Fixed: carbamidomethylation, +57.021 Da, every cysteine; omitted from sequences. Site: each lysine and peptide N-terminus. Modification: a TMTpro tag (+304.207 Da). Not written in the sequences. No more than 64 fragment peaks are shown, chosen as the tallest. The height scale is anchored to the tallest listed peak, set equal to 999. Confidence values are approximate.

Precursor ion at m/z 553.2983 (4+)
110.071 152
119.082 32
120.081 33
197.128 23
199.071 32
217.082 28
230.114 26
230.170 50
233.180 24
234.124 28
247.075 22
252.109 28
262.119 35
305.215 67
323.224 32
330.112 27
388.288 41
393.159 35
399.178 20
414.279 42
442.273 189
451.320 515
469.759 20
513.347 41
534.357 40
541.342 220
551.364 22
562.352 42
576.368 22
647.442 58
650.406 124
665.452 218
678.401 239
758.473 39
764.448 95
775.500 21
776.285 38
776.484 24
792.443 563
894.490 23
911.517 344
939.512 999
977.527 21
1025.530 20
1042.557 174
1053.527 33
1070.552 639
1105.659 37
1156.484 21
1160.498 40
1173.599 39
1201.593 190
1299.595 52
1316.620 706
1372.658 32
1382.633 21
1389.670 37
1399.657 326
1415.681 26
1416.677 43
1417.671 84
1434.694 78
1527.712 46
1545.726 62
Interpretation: HVHNFMMDTQLTK (0.99)
Modifications: only the fixed ones; Calculated mass: 2209.1633 Da; Precursor error: +0.4 ppm; Explained intensity: 90%; Backbone bonds with an ion: 11 of 12; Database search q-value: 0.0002; Neutral mass: 2209.164 Da; Residues the ladder does not order: L11-T12
Matched peaks:
y1: 451.32
y3: 665.45
b1: 442.27
b2: 541.34
b3: 678.40
b4: 792.44
b5: 939.51
b6: 1070.55
b7: 1201.59
b8: 1316.62
b9: 1417.67
b10: 1545.73
y2-H2O: 534.36
y3-H2O: 647.44
y4-H2O: 775.50
y4-NH3: 776.48
b6-NH3: 1053.53
b8-NH3: 1299.60
b9-H2O: 1399.66
b10-H2O: 1527.71
a1: 414.28
a2: 513.35
a3: 650.41
a4: 764.45
a5: 911.52
a6: 1042.56
a7: 1173.60
a9: 1389.67
int(DT-H2O): 199.07
int(DT): 217.08
int(TQ): 230.11
int(NF-CO): 234.12
int(MD): 247.08
int(HN): 252.11
int(NF): 262.12
int(NFM): 393.16
int(HNF): 399.18
H immonium: 110.07
F immonium: 120.08
whole tag: 305.22

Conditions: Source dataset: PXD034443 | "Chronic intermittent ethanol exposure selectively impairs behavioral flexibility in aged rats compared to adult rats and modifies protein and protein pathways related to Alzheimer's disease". Sampled organism(s): Rattus norvegicus. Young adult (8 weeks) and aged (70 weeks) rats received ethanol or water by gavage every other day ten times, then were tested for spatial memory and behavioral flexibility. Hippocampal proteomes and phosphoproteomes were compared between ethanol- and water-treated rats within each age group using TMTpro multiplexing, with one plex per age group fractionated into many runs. Recorded for this sample: material: hippocampus; time: young adult (8 weeks old at start); tmt mix: ethanol gavage and water gavage rats; fraction: 10. Proteins were subjected to digestion with trypsin. MS instrument: Q Exactive HF.